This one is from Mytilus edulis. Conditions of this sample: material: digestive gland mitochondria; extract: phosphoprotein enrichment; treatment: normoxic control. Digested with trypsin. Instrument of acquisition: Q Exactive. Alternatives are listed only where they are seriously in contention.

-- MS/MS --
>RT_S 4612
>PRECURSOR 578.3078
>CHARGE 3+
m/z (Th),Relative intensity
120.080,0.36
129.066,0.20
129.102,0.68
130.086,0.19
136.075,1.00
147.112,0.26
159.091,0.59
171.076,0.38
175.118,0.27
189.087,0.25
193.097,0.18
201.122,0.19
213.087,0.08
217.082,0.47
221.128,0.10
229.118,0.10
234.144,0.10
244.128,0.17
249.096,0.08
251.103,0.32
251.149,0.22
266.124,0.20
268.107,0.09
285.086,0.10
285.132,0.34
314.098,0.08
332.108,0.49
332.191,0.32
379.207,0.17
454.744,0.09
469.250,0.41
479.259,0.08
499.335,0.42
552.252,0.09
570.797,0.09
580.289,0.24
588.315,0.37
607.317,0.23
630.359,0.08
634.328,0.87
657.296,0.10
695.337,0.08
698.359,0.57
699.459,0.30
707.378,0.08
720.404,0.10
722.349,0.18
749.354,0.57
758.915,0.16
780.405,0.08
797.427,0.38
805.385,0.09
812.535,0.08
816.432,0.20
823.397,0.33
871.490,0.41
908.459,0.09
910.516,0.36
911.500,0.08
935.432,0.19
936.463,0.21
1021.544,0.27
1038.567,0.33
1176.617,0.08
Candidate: TDDLLHQIVTQHNAK
Confidence: very likely
PTMs: none
Molecular formula: C74H121N23O25
Theoretical neutral mass: 1731.8904 Da
Bond coverage: 11 of 14
Protein: Vitellogenin (MEDL_8662, A0A8S3QDI8)
Position in protein: 1556-1570
Species: Mytilus edulis
Precursor neutral mass: 1731.902 Da
Order not shown by the fragments: T10-Q11, N13-A14
Ions assigned:
ion	m/z
y(1)-H2O	129.102
y(1)-NH3	130.086
y(1)	147.112
a(2)	189.087
y(2)-NH3	201.122
b(2)	217.082
b(3)-H2O	314.098
b(3)	332.108
y(3)	332.191
int LHQ	379.207
y(4)	469.250
int DLLH	479.259
y(5)-NH3	580.289
y(10)++	588.315
b(6)	695.337
y(6)	698.359
y(13)++	758.915
y(7)-NH3	780.405
y(7)	797.427
b(7)-H2O	805.385
y(14)++	816.432
b(7)	823.397
y(8)	910.516
b(8)	936.463
y(9)-NH3	1021.544
y(9)	1038.567